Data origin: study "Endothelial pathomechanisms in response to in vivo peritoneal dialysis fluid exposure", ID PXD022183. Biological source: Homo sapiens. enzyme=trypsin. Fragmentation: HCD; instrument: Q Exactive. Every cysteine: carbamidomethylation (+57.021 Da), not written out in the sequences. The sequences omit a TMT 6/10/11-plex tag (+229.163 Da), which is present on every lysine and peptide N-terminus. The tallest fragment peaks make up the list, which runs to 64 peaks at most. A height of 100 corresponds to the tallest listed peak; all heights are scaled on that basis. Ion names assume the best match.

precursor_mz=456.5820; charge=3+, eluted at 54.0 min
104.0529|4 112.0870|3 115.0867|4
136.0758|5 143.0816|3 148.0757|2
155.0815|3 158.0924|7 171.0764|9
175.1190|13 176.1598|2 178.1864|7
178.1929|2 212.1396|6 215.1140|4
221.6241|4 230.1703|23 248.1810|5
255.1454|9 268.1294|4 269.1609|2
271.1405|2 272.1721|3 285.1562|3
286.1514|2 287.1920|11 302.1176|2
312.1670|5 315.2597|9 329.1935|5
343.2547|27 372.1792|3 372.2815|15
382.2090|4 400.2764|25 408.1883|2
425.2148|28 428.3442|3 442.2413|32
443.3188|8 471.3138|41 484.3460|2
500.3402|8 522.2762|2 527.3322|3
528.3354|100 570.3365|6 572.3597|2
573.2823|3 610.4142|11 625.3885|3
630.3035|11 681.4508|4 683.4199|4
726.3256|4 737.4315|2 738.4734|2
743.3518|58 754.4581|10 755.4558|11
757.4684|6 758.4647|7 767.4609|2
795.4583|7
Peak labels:
ion	m/z
y1	175.1190
y2	272.1721
y3	329.1935
y4	442.2413
y4^2	221.6241
y5	573.2823
y6	630.3035
y7	743.3518
y7^2	372.1792
b1	287.1920
b2	400.2764
b3	471.3138
b4	528.3354
b5	625.3885
b7	795.4583
y1-NH3	158.0924
y2-NH3	255.1454
y3-NH3	312.1670
y4-NH3	425.2148
y7-NH3	726.3256
a2	372.2815
a3	443.3188
a4	500.3402
a7	767.4609
int P(+15.99)G-CO	143.0816
int GP	155.0815
int P(+15.99)G	171.0764
int GPP(+15.99)	268.1294
int P(+15.99)GM	302.1176
Imm-M	104.0529
Imm-R-NH3	112.0870
intact tag	230.1703
Proposed sequence: GLAGPP(+15.99)GMP(+15.99)GPR
Match confidence: 0.90
PTMs: oxidation on P6 and oxidation on P9 | Elemental formula: C56[13C]4H99N16[15N]O17S | Calculated monoisotopic mass: 1366.7230 Da | Error: +0.8 ppm | Explained intensity: 74% | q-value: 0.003 | Precursor neutral mass: 1366.724 Da | Stretches of unproven order: none